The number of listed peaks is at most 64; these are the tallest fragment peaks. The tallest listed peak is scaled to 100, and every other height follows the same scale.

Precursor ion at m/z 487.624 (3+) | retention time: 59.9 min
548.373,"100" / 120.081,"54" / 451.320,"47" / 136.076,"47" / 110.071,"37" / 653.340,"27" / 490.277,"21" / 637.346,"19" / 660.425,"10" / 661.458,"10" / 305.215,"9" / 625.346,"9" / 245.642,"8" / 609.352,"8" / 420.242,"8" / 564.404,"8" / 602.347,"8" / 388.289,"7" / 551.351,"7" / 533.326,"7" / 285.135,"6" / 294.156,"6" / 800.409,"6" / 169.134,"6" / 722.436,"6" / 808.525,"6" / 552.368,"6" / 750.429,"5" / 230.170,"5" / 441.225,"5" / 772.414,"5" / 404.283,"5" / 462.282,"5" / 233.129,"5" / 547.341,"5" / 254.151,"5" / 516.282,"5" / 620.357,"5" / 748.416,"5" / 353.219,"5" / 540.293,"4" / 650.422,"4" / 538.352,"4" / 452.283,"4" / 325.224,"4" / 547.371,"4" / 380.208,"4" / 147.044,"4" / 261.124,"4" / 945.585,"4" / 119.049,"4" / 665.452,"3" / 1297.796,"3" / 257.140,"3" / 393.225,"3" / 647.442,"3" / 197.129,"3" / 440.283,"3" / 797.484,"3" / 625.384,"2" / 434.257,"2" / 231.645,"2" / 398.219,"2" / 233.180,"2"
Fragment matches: y1 +K[TMTpro] = 451.320; y2 +P = 548.373; y3 +L = 661.458; y4 +F = 808.525; y5 +H = 945.585; y9 = 1297.796; b2 +YP = 261.124; b5 +VGV = 516.282; b6 +H = 653.340; b7 +F = 800.409; a2 = 233.129; a6 = 625.346; a7 = 772.414; int. PV-CO = 169.134; int. PV = 197.129; int. PVG = 254.151; int. HF-CO = 257.140; int. HF = 285.135; int. GVH = 294.156; int. PVGV = 353.219; int. VGVH = 393.225; int. HFL = 398.219; int. GVHF = 441.225; int. PVGVH = 490.277; int. PVGVHF = 637.346; imm(H) = 110.071; imm(F) = 120.081; imm(Y) = 136.076; intact tag = 305.215
Ranked matches:
* YPVGVHFLPK[TMTpro] (confidence 99%)
Intensity explained: 73%
Bond coverage: 7 of 9
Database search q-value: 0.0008

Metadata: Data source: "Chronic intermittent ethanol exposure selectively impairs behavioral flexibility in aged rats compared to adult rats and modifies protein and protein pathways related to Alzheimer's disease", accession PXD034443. The origin of the sample is Rattus norvegicus. Proteolysis: trypsin. The instrument was Q Exactive HF.